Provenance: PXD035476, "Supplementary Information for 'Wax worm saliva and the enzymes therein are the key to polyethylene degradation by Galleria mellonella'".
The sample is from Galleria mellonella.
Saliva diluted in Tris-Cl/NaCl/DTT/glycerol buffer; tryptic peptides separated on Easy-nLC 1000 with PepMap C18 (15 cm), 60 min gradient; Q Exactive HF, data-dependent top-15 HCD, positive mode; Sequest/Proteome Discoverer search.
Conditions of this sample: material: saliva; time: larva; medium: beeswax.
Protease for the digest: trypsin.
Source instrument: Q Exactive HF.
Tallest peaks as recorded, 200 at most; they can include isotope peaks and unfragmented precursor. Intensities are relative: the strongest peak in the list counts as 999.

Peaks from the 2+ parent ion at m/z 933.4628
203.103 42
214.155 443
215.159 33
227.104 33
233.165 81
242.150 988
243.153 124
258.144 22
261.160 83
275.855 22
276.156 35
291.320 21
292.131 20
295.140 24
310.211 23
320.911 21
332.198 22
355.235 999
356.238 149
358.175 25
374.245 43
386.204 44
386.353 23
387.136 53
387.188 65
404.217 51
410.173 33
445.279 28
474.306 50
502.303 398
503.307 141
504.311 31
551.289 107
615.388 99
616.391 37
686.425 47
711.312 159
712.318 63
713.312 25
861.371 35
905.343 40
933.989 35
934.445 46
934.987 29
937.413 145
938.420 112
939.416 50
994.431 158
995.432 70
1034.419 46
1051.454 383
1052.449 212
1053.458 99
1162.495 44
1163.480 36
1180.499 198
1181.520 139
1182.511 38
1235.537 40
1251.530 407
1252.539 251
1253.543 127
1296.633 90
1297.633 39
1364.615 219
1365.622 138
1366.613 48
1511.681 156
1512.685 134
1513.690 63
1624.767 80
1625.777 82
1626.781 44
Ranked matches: {"[+57.0215]-IALFIAEGGPEC[+57.0215]FQEK": "75%"}
Neutral mass: 1864.911 Da
Annotation:
y2 +EK	276.156
y3 +Q	404.217
y4 +F	551.289
y5 +C[+57.0215]	711.312
y7 +PE	937.413
y8 +G	994.431
y9 +G	1051.454
y10 +E	1180.499
y11 +A	1251.530
y12 +I	1364.615
y13 +F	1511.681
y14 +L	1624.767
b2 +[+57.0215]-IA	242.150
b3 +L	355.235
b4 +F	502.303
b5 +I	615.388
b6 +A	686.425
y2-H2O	258.144
y3-H2O	386.204
y3-NH3	387.188
y9-NH3	1034.419
y10-H2O	1162.495
y10-NH3	1163.480
a2	214.155
a4	474.306
internal PE	227.104
internal LF-CO	233.165
internal LF	261.160
internal ALF	332.198
internal LFI	374.245
internal PEC[+57.0215]	387.136
internal ALFI	445.279
a2 13C	215.159
b2 13C	243.153
b3 13C	356.238
b4 13C	503.307
b4 13C2	504.311
b5 13C	616.391
y5 13C	712.318
y7 13C	938.420
y7 13C2	939.416
y8 13C	995.432
y9 13C	1052.449
y9 13C2	1053.458
y11 13C	1252.539
y11 13C2	1253.543
y12 13C	1365.622
y13 13C	1512.685
y13 13C2	1513.690
y14 13C	1625.777
y14 13C2	1626.781